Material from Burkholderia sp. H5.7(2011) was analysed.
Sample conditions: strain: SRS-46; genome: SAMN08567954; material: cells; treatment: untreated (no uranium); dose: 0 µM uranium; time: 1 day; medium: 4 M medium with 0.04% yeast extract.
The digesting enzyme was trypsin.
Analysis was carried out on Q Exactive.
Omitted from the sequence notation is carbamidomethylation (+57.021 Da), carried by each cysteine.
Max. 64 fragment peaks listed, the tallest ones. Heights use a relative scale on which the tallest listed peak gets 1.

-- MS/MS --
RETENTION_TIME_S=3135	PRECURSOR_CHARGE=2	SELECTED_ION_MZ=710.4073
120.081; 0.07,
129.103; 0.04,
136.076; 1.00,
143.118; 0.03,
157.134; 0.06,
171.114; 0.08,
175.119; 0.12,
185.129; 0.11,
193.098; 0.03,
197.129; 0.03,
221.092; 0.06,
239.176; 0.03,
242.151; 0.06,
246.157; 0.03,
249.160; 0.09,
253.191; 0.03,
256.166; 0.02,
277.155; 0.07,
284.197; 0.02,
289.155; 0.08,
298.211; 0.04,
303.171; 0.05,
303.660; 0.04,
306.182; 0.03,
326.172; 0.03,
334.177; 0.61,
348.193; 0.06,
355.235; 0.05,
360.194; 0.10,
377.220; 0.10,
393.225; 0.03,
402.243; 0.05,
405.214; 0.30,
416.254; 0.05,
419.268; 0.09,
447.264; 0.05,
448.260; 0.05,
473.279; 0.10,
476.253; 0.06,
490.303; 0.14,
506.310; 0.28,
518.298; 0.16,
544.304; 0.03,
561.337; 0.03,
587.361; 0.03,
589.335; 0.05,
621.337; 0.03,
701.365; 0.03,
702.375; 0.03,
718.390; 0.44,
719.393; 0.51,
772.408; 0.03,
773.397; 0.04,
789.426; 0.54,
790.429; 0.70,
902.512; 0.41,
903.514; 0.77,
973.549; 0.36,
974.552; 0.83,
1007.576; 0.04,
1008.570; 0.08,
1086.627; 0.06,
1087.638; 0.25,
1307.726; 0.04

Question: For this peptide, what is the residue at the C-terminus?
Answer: R (arginine).

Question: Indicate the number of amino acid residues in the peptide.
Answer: Peptide length = 13 residues.

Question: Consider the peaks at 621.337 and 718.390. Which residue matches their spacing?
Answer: The difference is 97.053, which corresponds to proline (P), residue mass 97.053.

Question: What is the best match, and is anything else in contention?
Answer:
1. LGYLAIAPDLFAR (almost certain)

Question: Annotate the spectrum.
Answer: Imm-F at 120.081 | Imm-Y at 136.076 | a2 at 143.118 | int. LA-CO at 157.134 | b2 at 171.114 | y1 at 175.119 | int. LA at 185.129 | int. GY-CO at 193.098 | int. GY at 221.092 | y2 at 246.157 | int. YL-CO at 249.160 | int. AIA at 256.166 | int. YL at 277.155 | int. LAI at 298.211 | a3 at 306.182 | int. PDL at 326.172 | b3 at 334.177 | int. YLA at 348.193 | y3 at 393.225 | int. GYLA at 405.214 | a4 at 419.268 | b4 at 447.264 | a5 at 490.303 | y4 at 506.310 | b5 at 518.298 | y5 at 621.337 | y6-NH3 at 701.365 | y6 at 718.390 | y7-NH3 at 772.408 | y7 at 789.426 | y8 at 902.512 | y9 at 973.549 | y10 at 1086.627

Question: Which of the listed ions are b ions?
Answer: b2, b3, b4 and b5.